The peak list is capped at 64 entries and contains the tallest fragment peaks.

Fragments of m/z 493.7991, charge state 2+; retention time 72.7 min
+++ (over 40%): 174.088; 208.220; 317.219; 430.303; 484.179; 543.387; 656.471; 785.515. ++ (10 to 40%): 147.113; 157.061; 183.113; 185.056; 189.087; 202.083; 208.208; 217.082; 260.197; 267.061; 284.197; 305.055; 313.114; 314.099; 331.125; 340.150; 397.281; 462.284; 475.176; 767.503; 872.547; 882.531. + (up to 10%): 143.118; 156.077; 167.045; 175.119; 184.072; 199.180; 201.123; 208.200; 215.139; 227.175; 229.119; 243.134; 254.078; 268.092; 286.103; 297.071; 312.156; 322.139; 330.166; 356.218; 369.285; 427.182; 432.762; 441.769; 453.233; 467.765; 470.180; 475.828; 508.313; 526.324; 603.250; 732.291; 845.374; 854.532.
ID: NSEILLGLK, almost certain, 99%
PTMs: none
Precursor mass error: +2.9 ppm
Intensity explained: 65%
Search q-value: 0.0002
Measured neutral mass: 985.584 Da
Residues whose order the peaks leave open: none
Fragment matches:
656.471: y6
543.387: y5
430.303: y4
317.219: y3
785.515: y7
174.088: a2
202.083: b2
147.113: y1
872.547: y8
331.125: b3
767.503: y7-H2O
313.114: b3-H2O
284.197: LLG internal
260.197: y2
397.281: ILLG internal
314.099: b3-NH3
217.082: SE internal
185.056: b2-NH3
189.087: SE-CO internal
184.072: b2-H2O
199.180: IL-CO internal
427.182: b4-NH3
330.166: SEI internal
227.175: IL internal
243.134: EI internal
356.218: EIL internal
312.156: SEI-H2O internal
854.532: y8-H2O
215.139: EI-CO internal

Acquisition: The biological material was derived from Mus musculus. Proteins were subjected to digestion with trypsin. Instrument: Q Exactive HF; fragmentation: HCD.